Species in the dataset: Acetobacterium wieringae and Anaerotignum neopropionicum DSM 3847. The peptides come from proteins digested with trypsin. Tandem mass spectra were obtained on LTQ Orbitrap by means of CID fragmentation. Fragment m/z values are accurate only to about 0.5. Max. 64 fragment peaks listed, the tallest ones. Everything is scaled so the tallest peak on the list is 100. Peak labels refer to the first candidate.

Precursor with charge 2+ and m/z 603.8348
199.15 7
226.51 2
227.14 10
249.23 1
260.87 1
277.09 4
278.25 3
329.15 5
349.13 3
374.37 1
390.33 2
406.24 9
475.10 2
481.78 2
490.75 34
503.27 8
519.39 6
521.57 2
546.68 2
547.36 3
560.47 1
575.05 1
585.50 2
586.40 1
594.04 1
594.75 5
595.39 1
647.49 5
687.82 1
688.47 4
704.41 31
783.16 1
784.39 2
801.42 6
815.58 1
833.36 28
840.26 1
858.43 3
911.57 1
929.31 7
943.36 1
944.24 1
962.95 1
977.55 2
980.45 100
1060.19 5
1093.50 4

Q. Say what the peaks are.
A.
  349.13 y3
  406.24 y4
  519.39 y5
  704.41 y7
  833.36 y8
  980.45 y9
  490.75 y9++
  1093.50 y10
  547.36 y10++
  227.14 b2
  503.27 b4
  688.47 b6
  801.42 b7
  858.43 b8
  784.39 b7-NH3
  199.15 a2
  594.75 precursor-H2O++

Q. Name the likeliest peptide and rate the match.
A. ILFEGQLGAMK
Chance of being right: 99%

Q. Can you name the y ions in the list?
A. y3, y4, y5, y7, y8, y9 and y10.

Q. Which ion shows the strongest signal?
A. You are looking at y9 at m/z 980.45, which corresponds to the last 9 residues (FEGQLGAMK), charge 1+.

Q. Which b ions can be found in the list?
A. b2, b4, b6, b7 and b8.

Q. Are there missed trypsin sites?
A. Missed cleavages: none.